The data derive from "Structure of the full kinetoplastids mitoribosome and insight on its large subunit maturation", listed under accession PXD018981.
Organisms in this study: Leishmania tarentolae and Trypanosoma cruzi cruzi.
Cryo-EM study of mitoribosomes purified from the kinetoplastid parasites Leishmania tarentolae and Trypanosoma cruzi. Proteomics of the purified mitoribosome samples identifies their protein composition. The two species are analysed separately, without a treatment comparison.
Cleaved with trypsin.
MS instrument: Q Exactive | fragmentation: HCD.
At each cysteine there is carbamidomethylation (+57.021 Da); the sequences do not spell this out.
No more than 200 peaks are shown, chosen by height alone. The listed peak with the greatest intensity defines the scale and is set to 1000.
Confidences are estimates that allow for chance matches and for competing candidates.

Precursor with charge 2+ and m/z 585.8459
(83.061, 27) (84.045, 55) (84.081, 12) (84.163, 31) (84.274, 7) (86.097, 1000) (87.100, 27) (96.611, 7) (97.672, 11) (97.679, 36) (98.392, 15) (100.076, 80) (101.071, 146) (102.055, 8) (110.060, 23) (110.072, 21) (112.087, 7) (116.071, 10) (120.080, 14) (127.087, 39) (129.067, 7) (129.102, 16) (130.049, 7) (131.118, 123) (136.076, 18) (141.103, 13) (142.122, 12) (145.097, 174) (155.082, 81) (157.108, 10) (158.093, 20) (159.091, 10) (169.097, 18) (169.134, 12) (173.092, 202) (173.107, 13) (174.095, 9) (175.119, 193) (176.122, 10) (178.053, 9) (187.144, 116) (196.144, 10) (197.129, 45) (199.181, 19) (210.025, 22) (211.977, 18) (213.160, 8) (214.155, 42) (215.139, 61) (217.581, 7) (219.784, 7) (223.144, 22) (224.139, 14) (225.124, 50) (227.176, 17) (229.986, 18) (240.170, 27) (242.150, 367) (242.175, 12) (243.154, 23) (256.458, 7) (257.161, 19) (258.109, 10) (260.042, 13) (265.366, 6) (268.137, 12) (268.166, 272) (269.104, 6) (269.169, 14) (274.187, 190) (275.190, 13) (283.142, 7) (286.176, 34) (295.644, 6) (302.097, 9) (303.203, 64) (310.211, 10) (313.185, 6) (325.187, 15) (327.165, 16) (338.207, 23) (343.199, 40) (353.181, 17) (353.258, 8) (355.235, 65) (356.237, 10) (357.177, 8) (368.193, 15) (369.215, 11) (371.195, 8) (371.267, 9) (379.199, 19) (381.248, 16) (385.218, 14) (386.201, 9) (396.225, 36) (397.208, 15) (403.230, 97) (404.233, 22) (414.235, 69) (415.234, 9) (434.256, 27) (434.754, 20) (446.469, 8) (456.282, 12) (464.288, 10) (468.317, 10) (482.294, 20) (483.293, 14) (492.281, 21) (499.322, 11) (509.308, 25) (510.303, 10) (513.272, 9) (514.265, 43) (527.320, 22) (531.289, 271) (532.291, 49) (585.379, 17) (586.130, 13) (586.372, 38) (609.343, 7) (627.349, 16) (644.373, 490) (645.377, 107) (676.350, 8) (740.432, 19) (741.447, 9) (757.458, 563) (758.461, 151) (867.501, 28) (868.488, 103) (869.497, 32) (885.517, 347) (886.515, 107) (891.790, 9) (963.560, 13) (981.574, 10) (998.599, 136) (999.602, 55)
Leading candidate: ATLQLLQEVR
Certainty: 0.99
PTMs: none; Molecular formula: C51H91N15O16; Precursor mass error: +0.4 ppm; Backbone bonds with an ion: 8 of 9; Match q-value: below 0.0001; Organism: Leishmania tarentolae; Observed mass: 1169.677 Da; Residues the ladder does not order: A1-T2
Annotated peaks:
84.05  imm(E-H2O)
86.10  imm(L/I)
87.10  imm(L/I) isotope
101.07  imm(Q)
102.06  imm(E)
112.09  imm(R-NH3)
145.10  a2
155.08  b2-H2O
157.11  y1-H2O
158.09  y1-NH3
173.09  b2
174.10  b2 isotope
175.12  y1
176.12  y1 isotope
187.14  TL-CO internal
197.13  TL-H2O internal
199.18  LL-CO internal
214.16  LQ-CO internal
215.14  TL internal
227.18  LL internal
242.15  LQ internal
243.15  LQ internal isotope
257.16  y2-NH3
258.11  QE internal
268.17  b3-H2O
269.17  b3-H2O isotope
274.19  y2
275.19  y2 isotope
286.18  b3
325.19  TLQ-H2O internal
343.20  TLQ internal
353.18  LQE-H2O internal
355.24  LQL internal
356.24  LQL internal isotope
357.18  QEV internal
371.20  LQE internal
385.22  y3-H2O
386.20  y3-NH3
396.23  b4-H2O
397.21  b4-NH3
403.23  y3
404.23  y3 isotope
414.24  b4
415.23  b4 isotope
434.26  y7-H2O 2+
434.75  y7-H2O 2+ isotope
456.28  TLQL internal
468.32  LQLL internal
483.29  QLLQ internal
499.32  a5
509.31  b5-H2O
514.27  y4-NH3
527.32  b5
531.29  y4
532.29  y4 isotope
627.35  y5-NH3
644.37  y5
645.38  y5 isotope
740.43  y6-NH3
757.46  y6
758.46  y6 isotope
867.50  y7-H2O
868.49  y7-NH3
869.50  y7-NH3 isotope
885.52  y7
886.52  y7 isotope
981.57  y8-NH3
998.60  y8
999.60  y8 isotope